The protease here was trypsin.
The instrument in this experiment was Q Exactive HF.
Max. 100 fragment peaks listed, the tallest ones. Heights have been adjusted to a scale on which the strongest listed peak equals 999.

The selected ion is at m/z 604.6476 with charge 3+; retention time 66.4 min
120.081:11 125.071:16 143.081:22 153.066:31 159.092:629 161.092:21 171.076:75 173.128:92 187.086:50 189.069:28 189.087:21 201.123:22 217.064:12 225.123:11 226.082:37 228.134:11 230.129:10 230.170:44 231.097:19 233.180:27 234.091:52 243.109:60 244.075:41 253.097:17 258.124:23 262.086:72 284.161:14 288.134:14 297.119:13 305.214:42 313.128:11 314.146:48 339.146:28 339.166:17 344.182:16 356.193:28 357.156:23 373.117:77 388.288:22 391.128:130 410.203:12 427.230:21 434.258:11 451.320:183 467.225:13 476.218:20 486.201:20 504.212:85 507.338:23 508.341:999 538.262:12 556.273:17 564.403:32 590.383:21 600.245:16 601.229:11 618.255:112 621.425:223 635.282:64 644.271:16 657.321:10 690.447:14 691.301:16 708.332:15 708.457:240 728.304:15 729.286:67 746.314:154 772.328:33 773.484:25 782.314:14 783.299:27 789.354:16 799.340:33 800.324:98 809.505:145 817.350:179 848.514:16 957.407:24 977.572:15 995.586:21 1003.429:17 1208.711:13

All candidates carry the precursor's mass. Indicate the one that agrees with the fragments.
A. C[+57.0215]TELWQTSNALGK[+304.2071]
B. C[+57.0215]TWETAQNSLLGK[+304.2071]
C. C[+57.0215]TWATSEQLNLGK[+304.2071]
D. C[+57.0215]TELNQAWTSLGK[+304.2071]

C[+57.0215]TELNQAWTSLGK[+304.2071], choice D.

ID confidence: 0.99
Matched peaks: y2 (508.341) | imm W (159.092) | y4 (708.457) | y3 (621.425) | y1 (451.320) | b7 (817.350) | b6 (746.314) | y5 (809.505) | b3 (391.128) | b5 (618.255) | b7-NH3 (800.324) | internal SL-CO (173.128) | b4 (504.212) | b3-H2O (373.117) | internal TS-H2O (171.076) | b2 (262.086) | b6-NH3 (729.286) | internal NQ (243.109) | a2 (234.091) | internal NQA (314.146) | intact tag (305.214) | b2-H2O (244.075) | b7-H2O (799.340) | internal LNQ (356.193) | internal AW (258.124) | internal SL (201.123) | y6 (995.586) | internal TS-CO (161.092) | internal LNQA (427.230) | internal TS (189.087) | b4-H2O (486.201) | a4 (476.218) | internal TE (231.097) | b8 (1003.429) | internal TEL (344.182) | a7 (789.354) | b5-H2O (600.245) | b6-H2O (728.304) | y6-H2O (977.572) | y4-H2O (690.447) | internal WT (288.134) | b5-NH3 (601.229) | internal LN (228.134) | internal AW-CO (230.129)